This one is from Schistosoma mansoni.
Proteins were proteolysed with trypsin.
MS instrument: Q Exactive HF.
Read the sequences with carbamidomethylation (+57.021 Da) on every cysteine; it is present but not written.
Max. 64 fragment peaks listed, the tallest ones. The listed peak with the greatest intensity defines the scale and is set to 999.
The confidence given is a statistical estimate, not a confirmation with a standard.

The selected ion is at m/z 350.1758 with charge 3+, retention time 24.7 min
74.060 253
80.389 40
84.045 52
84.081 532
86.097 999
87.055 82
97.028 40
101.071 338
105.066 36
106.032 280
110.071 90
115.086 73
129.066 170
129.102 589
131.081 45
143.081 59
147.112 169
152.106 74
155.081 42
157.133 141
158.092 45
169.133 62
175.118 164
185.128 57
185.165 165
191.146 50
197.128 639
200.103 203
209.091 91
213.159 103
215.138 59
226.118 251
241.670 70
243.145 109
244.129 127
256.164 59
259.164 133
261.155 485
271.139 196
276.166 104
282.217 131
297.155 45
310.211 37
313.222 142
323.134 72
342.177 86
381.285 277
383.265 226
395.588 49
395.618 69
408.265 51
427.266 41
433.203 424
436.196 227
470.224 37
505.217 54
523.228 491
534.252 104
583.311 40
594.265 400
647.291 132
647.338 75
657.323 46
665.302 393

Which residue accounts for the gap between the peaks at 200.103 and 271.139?
The step is 71.036; alanine (A) has residue mass 71.037 and matches it.

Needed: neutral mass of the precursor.
1047.506 Da [(m/z − 1.00728) × 3].

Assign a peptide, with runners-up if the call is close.
GAAAIAASCTR, probability 0.90

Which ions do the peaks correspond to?
imm(L/I) = 86.10; y4 = 523.23; y5 = 594.27; y6 = 665.30; a2 = 101.07; imm(T) = 74.06; y3 = 436.20; b3 = 200.10; b4 = 271.14; b2 = 129.07; y1 = 175.12; y6-H2O = 647.29; a4 = 243.15; y2 = 276.17; int AAI = 256.16; y4-H2O = 505.22; y1-NH3 = 158.09

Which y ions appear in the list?
y1, y2, y3, y4, y5 and y6.

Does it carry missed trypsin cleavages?
Missed cleavages: none.